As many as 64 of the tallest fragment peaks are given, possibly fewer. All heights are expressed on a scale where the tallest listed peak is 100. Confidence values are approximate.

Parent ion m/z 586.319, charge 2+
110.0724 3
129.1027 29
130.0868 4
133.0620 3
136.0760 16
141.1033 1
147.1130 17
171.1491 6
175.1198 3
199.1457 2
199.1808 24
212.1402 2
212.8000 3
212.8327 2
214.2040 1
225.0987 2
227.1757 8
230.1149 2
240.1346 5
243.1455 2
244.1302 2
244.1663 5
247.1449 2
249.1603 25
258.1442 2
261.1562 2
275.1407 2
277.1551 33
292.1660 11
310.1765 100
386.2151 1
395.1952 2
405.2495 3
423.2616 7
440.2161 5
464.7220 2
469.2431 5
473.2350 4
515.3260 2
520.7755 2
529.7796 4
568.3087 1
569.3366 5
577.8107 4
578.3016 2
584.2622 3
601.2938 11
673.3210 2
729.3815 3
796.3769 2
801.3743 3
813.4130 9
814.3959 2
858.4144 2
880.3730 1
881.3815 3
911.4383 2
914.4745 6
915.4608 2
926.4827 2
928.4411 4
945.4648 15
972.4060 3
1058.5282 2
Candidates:
1. LLSEKPENKN 0.99
Mods: none
Molecular formula: C50H86N14O18
Calculated mass: 1170.6245 Da
Cleavages seen: 6 of 9
Protein: Thioredoxin (txnb, Q6DGI6)
Precursor neutral mass: 1170.623 Da
Specificity: one end was not made by the enzyme
Order not fixed by the main ion series: S3-E4, P6-N8
Peak assignments: 133.06 is y1; 199.18 is a2; 227.18 is b2; 243.15 is y2-H2O; 244.13 is y2-NH3; 261.16 is y2; 464.72 is y8-NH3^2; 469.24 is int(KPEN); 473.24 is y8^2; 520.78 is y9-H2O^2; 529.78 is y9^2; 577.81 is p-NH3^2; 584.26 is y5-NH3; 601.29 is y5; 729.38 is y6; 928.44 is y8-NH3; 945.46 is y8

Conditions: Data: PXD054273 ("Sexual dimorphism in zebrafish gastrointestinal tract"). This sample is of Danio rerio origin. Sample details: material: gastrointestinal tract. The digesting enzyme was trypsin. The measurements used Q Exactive HF as the mass spectrometer and HCD for fragmentation.